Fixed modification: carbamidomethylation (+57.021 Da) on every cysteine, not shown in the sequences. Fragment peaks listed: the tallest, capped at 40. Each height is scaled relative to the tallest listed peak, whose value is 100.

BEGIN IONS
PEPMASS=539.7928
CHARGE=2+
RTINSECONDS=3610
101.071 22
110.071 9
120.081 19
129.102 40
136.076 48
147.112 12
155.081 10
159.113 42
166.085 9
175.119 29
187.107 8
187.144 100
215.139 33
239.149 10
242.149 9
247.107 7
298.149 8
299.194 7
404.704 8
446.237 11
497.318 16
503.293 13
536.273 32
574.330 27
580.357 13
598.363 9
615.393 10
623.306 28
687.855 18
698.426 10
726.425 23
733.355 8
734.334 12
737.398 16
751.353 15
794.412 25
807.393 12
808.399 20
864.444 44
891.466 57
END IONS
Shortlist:
1) TIIQSPYEK, very high
Modified residues: none | Elemental formula: C49H79N11O16 | Calculated mass: 1077.5706 Da | Precursor mass error: +0.4 ppm | Intensity explained: 46% | Cleavages seen: 5 of 8 | Observed mass: 1077.571 Da
Identified fragments: Imm-Q 101.071; y1-H2O 129.102; Imm-Y 136.076; y1 147.112; a2 187.144; b2 215.139; y4 536.273; y5 623.306; y6-H2O 733.355; y6-NH3 734.334; y6 751.353; y7 864.444

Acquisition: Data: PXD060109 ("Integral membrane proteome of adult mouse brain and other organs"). Sample species: Mus musculus. Experimental condition: genotype: wild type; material: spleen; extract: integral membrane fraction (carbonate-extracted); time: adult. Protease: trypsin.